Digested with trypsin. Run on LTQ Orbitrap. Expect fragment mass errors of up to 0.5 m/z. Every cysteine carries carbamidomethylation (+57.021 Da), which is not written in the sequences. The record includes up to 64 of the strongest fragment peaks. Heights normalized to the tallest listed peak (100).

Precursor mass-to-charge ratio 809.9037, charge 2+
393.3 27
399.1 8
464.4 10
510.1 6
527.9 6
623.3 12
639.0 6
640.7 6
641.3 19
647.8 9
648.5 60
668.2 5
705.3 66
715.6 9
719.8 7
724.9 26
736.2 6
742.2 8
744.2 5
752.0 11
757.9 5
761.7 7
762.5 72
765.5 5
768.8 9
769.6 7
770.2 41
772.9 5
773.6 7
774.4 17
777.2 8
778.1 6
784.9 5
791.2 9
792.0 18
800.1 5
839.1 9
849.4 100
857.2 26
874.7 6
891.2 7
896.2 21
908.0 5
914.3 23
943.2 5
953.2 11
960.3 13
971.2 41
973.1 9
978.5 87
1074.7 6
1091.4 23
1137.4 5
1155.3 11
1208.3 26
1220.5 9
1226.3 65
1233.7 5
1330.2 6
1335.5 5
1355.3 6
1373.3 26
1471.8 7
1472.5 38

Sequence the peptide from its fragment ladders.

The precursor m/z of 809.9037 at charge 2+ translates to a neutral mass of 1617.793 Da.

y series, C-terminal residue first, counted from water plus a proton (19.018):
y? 393.3: +374.3 = a stretch of undetermined residues
y? 464.4: +71.1 = A
y? 648.5: +184.1 = a gap consistent with A + L/I, or P + S
y? 705.3: +56.8 = G
y? 762.5: +57.2 = G
y? 849.4: +86.9 = S
y? 978.5: +129.1 = E
y? 1091.4: +112.9 = L/I
y? 1220.5: +129.1 = E
y? 1335.5: +115.0 = D
Intact peptide (MH+) less the final y ion: 283.3 = a gap consistent with P + W

b series, N-terminal end first, starting from the mass of a proton (1.007):
b? 399.1: +398.1 = a stretch of undetermined residues
b? 641.3: +242.2 = a gap consistent with E + L/I, or K/Q + N
b? 770.2: +128.9 = E
b? 857.2: +87.0 = S
b? 914.3: +57.1 = G
b? 971.2: +56.9 = G
b? 1155.3: +184.1 = a gap consistent with A + L/I, or P + S
b? 1226.3: +71.0 = A
b? 1373.3: +147.0 = a gap consistent with F, or M(+15.99)
b? 1472.5: +99.2 = V
From the final b ion to the whole peptide (MH+ minus water): 128.3 = K/Q

These singly charged ions give only part of the sequence: <283.3>DELESGG<184.1>A<147.0>V(K/Q). L = Leu or Ile.

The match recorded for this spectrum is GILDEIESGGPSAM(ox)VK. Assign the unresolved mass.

- GIL: calculated 283.190, observed 283.3
- PS: calculated 184.085, observed 184.1
- M(ox): calculated 147.035, observed 147.0
The whole peptide comes to 1617.792 Da, against 1617.793 measured.

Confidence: 99%
What each peak is: 393.3 y3; 399.1 b4; 464.4 y4; 510.1 b5-H2O; 623.3 b6-H2O; 641.3 b6; 648.5 y6; 668.2 y13^2; 705.3 y7; 724.9 y14^2; 742.2 a7; 744.2 y8-H2O; 762.5 y8; 770.2 b7; 849.4 y9; 857.2 b8; 896.2 b9-H2O; 914.3 b9; 953.2 b10-H2O; 960.3 y10-H2O; 971.2 b10; 978.5 y10; 1091.4 y11; 1137.4 b12-H2O; 1155.3 b12; 1220.5 y12; 1226.3 b13; 1335.5 y13; 1373.3 b14; 1472.5 b15